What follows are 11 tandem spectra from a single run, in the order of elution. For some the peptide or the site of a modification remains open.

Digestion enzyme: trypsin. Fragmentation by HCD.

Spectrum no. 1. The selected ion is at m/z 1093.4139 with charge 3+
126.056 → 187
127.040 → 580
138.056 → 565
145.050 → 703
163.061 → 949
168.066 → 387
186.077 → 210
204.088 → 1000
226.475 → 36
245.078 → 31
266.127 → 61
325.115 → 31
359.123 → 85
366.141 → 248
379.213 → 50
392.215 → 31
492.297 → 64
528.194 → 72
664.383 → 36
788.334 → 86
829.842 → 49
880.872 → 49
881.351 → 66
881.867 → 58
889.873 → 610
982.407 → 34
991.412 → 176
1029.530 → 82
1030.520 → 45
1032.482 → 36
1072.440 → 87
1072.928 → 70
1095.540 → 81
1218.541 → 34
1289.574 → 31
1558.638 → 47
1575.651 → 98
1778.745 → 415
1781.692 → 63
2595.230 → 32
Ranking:
- DENMAGEWN[Glycan:HexNAc2Hex8]HTSGK, 90%
Monoisotopic mass: 3277.2233 Da | Error: -1.0 ppm | Matched intensity: 54%
Fragment matches:
HexNAc fragment oxonium 138.056
HexNAc-2H2O oxonium 168.066
HexNAc-H2O oxonium 186.077
HexNAc oxonium 204.088
b2+ 245.078
b3+ 359.123
HexHexNAc oxonium 366.141
y4+ 392.215
Hex2HexNAc oxonium 528.194
Y0++ 788.334
Y1++ 889.873
Y2++ 991.412
Y3++ 1072.440
Y0+ 1575.651
Y1+ 1778.745

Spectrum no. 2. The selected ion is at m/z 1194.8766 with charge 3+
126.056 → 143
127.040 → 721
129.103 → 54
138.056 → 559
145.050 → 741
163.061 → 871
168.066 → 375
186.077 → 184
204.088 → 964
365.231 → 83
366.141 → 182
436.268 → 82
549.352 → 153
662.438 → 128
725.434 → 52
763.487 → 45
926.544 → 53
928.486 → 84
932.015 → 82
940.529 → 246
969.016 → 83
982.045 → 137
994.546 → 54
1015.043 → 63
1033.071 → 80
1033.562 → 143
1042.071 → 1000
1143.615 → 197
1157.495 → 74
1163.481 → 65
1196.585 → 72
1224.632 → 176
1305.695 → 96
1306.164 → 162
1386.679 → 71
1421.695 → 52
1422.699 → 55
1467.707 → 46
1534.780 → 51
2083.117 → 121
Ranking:
- KVHAILTYN[Glycan:HexNAc2Hex8]DTNHLIK, 90%
Monoisotopic mass: 3581.6129 Da | Error: -1.4 ppm | Matched intensity: 55%
Fragment matches:
y1-H2O+ 129.103
HexNAc fragment oxonium 138.056
HexNAc-2H2O oxonium 168.066
HexNAc-H2O oxonium 186.077
HexNAc oxonium 204.088
b3+ 365.231
HexHexNAc oxonium 366.141
b4+ 436.268
b5+ 549.352
b6+ 662.438
y6+ 725.434
b7+ 763.487
b8+ 926.544
Y0++ 940.529
Y1++ 1042.071
Y2++ 1143.615
Y3++ 1224.632
Y5++ 1386.679
Y1+ 2083.117

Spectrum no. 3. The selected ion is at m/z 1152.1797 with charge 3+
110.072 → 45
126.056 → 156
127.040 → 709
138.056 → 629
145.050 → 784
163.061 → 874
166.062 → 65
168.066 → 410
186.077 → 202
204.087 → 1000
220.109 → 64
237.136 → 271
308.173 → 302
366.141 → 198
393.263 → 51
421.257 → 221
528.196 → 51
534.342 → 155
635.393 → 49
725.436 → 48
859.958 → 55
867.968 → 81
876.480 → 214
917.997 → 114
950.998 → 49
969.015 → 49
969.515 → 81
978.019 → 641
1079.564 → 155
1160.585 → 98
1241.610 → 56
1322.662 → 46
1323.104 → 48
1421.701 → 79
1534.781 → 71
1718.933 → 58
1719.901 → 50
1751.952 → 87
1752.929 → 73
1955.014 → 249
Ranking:
- VHAILTYN[Glycan:HexNAc2Hex8]DTNHLIK, 90%
Monoisotopic mass: 3453.5180 Da | Error: -0.2 ppm | Matched intensity: 59%
Fragment matches:
imm H 110.072
HexNAc fragment oxonium 138.056
HexNAc-2H2O oxonium 168.066
HexNAc-H2O oxonium 186.077
HexNAc oxonium 204.087
b2+ 237.136
b3+ 308.173
HexHexNAc oxonium 366.141
a4+ 393.263
b4+ 421.257
Hex2HexNAc oxonium 528.196
b5+ 534.342
b6+ 635.393
y6+ 725.436
Y0++ 876.480
Y1++ 978.019
Y2++ 1079.564
Y3++ 1160.585
Y4++ 1241.610
Y0+ 1751.952
Y1+ 1955.014

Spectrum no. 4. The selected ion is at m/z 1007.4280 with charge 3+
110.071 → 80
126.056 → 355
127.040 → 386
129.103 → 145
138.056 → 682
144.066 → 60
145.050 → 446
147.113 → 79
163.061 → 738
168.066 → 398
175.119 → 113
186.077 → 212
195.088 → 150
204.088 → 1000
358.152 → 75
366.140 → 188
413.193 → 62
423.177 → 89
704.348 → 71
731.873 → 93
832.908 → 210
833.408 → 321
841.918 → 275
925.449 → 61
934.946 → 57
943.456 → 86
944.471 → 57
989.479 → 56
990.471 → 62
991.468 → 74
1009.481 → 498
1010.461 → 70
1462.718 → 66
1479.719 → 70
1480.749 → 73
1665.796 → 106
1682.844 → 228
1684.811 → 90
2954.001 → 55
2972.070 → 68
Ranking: no reliable match

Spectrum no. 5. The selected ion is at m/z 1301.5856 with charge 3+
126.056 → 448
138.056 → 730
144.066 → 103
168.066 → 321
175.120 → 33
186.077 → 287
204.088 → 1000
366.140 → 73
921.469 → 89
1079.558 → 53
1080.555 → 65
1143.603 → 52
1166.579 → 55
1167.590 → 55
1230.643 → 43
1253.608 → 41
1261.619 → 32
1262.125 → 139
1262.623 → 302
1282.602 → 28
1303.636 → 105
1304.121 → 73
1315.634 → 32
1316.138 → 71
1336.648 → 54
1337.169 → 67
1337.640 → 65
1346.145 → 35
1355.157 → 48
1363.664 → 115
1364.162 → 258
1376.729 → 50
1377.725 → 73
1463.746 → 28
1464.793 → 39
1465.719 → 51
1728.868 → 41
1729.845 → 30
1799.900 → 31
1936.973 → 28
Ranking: unknown

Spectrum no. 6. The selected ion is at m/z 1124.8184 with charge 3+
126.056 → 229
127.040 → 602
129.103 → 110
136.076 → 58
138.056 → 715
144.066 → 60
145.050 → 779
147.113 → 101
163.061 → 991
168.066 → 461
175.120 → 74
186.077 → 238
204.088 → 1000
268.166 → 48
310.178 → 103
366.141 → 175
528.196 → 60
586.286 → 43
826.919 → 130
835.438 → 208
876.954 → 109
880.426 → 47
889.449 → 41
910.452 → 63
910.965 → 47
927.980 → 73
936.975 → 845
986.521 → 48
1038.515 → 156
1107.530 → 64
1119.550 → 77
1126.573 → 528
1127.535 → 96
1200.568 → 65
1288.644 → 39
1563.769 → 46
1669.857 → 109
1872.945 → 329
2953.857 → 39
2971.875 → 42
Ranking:
- LTAFN[Glycan:HexNAc2Hex8]HSSLLFEYK, 90%
Monoisotopic mass: 3371.4325 Da | Error: +0.3 ppm | Matched intensity: 55%
Fragment matches:
y1-H2O+ 129.103
imm Y 136.076
HexNAc fragment oxonium 138.056
HexNAc fragment oxonium 144.066
y1+ 147.113
HexNAc-2H2O oxonium 168.066
HexNAc-H2O oxonium 186.077
HexNAc oxonium 204.088
b3-H2O+ 268.166
y2+ 310.178
HexHexNAc oxonium 366.141
Hex2HexNAc oxonium 528.196
y4+ 586.286
Y0++ 835.438
Y1++ 936.975
y8+ 986.521
Y2++ 1038.515
Y3++ 1119.550
Y4++ 1200.568
Y0+ 1669.857
Y1+ 1872.945

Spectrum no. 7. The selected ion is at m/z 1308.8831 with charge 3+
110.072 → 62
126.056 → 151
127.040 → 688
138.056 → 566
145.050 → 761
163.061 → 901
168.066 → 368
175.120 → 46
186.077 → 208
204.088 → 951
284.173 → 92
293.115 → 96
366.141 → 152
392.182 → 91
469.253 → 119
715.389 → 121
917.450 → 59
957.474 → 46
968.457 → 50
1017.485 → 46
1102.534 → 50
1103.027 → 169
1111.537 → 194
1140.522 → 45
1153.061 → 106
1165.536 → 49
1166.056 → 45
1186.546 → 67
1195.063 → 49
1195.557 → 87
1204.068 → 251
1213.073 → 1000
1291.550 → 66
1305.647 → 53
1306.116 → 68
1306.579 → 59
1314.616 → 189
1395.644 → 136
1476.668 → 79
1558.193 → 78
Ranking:
- EYVVTLDHSNFSDFVGKHK, glycosylated (about 1703 Da of glycan, composition uncertain), 90%
Fragment matches:
imm H 110.072
HexNAc fragment oxonium 138.056
HexNAc-2H2O oxonium 168.066
HexNAc-H2O oxonium 186.077
HexNAc oxonium 204.088
y2+ 284.173
b2+ 293.115
HexHexNAc oxonium 366.141
b3+ 392.182
b8+ 957.474
Y0++ 1111.537
b10-H2O+ 1140.522
Y1++ 1213.073
Y2++ 1314.616
Y3++ 1395.644
Y4++ 1476.668

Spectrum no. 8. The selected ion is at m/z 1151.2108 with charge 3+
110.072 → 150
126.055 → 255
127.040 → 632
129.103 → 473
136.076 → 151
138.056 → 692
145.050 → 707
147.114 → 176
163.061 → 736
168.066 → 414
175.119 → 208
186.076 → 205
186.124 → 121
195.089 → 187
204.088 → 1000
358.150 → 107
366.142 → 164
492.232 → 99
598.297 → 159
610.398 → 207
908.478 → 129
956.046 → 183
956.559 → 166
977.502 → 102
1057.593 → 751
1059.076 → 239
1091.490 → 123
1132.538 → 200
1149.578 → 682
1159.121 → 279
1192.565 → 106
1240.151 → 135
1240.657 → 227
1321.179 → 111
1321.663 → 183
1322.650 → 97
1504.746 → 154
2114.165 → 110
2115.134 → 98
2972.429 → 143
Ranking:
- IGKPLTPN[Glycan:HexNAc2Hex7]ISSLVVDTEK, 90%
Monoisotopic mass: 3450.6010 Da | Error: +2.8 ppm | Matched intensity: 49%
Fragment matches:
y1-H2O+ 129.103
HexNAc fragment oxonium 138.056
y1+ 147.114
HexNAc-2H2O oxonium 168.066
HexNAc-H2O oxonium 186.076
int. GK 186.124
HexNAc oxonium 204.088
HexHexNAc oxonium 366.142
y4+ 492.232
b6+ 610.398
Y0++ 956.046
y9+ 977.502
Y1++ 1057.593
Y2++ 1159.121
Y3++ 1240.151
Y3++ iso1 1240.657
Y4++ 1321.179
Y1+ 2114.165

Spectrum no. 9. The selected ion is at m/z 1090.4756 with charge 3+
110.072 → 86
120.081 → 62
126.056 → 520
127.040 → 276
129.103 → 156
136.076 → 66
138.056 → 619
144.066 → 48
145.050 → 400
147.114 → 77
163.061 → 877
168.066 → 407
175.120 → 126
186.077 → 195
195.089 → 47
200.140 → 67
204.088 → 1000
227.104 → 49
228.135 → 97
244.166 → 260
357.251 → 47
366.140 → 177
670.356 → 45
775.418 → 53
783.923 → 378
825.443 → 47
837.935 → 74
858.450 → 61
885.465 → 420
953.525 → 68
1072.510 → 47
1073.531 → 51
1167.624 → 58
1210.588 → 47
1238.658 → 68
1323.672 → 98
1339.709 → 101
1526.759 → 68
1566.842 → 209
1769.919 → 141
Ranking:
- N[Glycan:HexNAc2Hex8]LTADVMQSLHIPK, 90%
Monoisotopic mass: 3268.4049 Da | Error: +0.0 ppm | Matched intensity: 64%
Fragment matches:
imm H 110.072
y1-H2O+ 129.103
HexNAc fragment oxonium 138.056
HexNAc fragment oxonium 144.066
y1+ 147.114
HexNAc-2H2O oxonium 168.066
HexNAc-H2O oxonium 186.077
a2+ 200.140
HexNAc oxonium 204.088
b2+ 228.135
y2+ 244.166
y3+ 357.251
HexHexNAc oxonium 366.140
y12++ 670.356
Y0++ 783.923
Y1++ 885.465
y8+ 953.525
b10+ 1073.531
y10+ 1167.624
b11+ 1210.588
y11+ 1238.658
b12+ 1323.672
y12+ 1339.709
Y0+ 1566.842
Y1+ 1769.919

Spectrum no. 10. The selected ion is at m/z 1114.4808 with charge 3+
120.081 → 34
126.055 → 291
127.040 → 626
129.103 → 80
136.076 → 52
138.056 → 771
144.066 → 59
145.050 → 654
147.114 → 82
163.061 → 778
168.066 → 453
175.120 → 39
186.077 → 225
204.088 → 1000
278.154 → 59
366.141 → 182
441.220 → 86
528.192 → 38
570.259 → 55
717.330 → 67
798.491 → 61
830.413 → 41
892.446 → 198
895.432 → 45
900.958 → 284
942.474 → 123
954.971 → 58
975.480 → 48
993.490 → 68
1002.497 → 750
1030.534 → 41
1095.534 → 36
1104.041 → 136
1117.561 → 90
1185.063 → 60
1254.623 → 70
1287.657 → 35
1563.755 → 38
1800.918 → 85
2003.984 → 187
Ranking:
- LTAFN[Glycan:HexNAc2Hex7]HSSLLFEYMK, 90%
Monoisotopic mass: 3340.4202 Da | Error: +0.1 ppm | Matched intensity: 62%
Fragment matches:
imm F 120.081
y1-H2O+ 129.103
imm Y 136.076
HexNAc fragment oxonium 138.056
HexNAc fragment oxonium 144.066
y1+ 147.114
HexNAc-2H2O oxonium 168.066
HexNAc-H2O oxonium 186.077
HexNAc oxonium 204.088
y2+ 278.154
HexHexNAc oxonium 366.141
y3+ 441.220
Hex2HexNAc oxonium 528.192
y4+ 570.259
y5+ 717.330
y6+ 830.413
Y0++ 900.958
Y1++ 1002.497
y8+ 1030.534
Y2++ 1104.041
y9+ 1117.561
Y3++ 1185.063
y10+ 1254.623
Y0+ 1800.918
Y1+ 2003.984

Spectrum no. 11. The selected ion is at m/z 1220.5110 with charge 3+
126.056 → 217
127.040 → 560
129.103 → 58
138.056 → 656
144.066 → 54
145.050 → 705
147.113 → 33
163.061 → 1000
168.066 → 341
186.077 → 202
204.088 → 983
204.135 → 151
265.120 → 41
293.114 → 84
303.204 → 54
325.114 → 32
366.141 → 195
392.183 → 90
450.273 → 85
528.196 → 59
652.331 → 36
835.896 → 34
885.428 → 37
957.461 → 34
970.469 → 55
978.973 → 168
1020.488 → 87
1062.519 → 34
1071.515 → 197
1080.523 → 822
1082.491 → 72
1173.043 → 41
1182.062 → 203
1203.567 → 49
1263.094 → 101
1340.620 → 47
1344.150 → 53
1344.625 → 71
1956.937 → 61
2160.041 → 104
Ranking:
- EYVVTLDHSN[Glycan:HexNAc2Hex8]FSDFVGK, 90%
Monoisotopic mass: 3658.5078 Da | Error: +0.9 ppm | Matched intensity: 55%
Fragment matches:
y1-H2O+ 129.103
HexNAc fragment oxonium 138.056
HexNAc fragment oxonium 144.066
y1+ 147.113
HexNAc-2H2O oxonium 168.066
HexNAc-H2O oxonium 186.077
HexNAc oxonium 204.088
y2+ 204.135
a2+ 265.120
b2+ 293.114
y3+ 303.204
HexHexNAc oxonium 366.141
b3+ 392.183
y4+ 450.273
Hex2HexNAc oxonium 528.196
y6+ 652.331
Y0++ 978.973
Y1++ 1080.523
Y2++ 1182.062
Y0+ 1956.937